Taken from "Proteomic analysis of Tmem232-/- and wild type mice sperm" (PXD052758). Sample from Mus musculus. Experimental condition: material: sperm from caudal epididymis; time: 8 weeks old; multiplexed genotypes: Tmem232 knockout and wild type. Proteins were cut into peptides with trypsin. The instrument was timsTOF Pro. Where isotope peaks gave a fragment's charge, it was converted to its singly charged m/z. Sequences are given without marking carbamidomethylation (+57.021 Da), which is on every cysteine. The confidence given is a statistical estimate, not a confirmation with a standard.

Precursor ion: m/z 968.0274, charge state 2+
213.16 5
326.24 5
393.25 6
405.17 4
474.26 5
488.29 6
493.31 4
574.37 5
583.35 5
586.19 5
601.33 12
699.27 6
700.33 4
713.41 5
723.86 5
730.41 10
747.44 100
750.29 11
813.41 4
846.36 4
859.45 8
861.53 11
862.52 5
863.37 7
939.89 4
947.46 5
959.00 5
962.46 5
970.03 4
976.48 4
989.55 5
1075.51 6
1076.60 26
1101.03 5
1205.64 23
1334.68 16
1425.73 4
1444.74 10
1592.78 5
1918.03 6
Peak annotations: 213.16 = b(2); 393.25 = y(3); 405.17 = int(FQE); 583.35 = b(5)-H2O; 601.33 = int(PASVFV); 730.41 = b(6); 747.44 = y(7); 859.45 = b(7); 989.55 = y(9); 1075.51 = b(9); 1076.60 = y(10); 1205.64 = y(11); 1334.68 = y(12); 1425.73 = b(13)-H2O; 1444.74 = y(13)-H2O; 1592.78 = y(14)-NH3
Candidate: VLIFQEESEIPASVFVK (0.99)
PTMs: none; Error: +0.1 ppm; Bonds covered: 8 of 16; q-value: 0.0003; From protein: Caveolae-associated protein 2 (Cavin2, Q63918); Neutral mass: 1934.040 Da